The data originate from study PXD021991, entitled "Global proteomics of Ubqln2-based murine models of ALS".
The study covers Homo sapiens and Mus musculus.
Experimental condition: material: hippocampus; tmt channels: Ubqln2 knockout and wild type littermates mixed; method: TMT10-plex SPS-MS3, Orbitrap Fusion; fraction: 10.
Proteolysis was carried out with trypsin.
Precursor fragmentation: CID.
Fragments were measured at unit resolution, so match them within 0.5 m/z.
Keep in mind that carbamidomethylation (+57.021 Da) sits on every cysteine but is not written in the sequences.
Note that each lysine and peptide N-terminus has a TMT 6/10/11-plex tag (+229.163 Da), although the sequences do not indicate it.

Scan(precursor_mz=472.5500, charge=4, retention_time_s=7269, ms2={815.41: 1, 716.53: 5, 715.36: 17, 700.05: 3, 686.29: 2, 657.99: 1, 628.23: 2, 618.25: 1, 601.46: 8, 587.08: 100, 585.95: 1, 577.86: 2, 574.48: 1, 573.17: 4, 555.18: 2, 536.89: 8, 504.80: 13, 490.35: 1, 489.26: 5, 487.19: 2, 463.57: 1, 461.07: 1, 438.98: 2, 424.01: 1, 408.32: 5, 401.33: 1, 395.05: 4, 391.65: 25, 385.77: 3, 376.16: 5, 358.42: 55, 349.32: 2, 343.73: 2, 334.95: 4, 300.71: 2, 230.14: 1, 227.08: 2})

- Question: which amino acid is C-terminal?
  It is lysine (K).

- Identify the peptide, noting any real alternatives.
  ELTLEKPELK
How sure: 99%

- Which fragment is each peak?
  b6++ = 587.08; y5+++ or y4++ = 358.42; y4 = 715.36; y6++ = 601.46; y5++ = 536.89; y2 = 489.26; b5++ = 408.32; y1 = 376.16; y4 isotope = 716.53; b3 = 573.17; b6-H2O++ = 577.86; b4 = 686.29; y2 isotope = 490.35; b5 = 815.41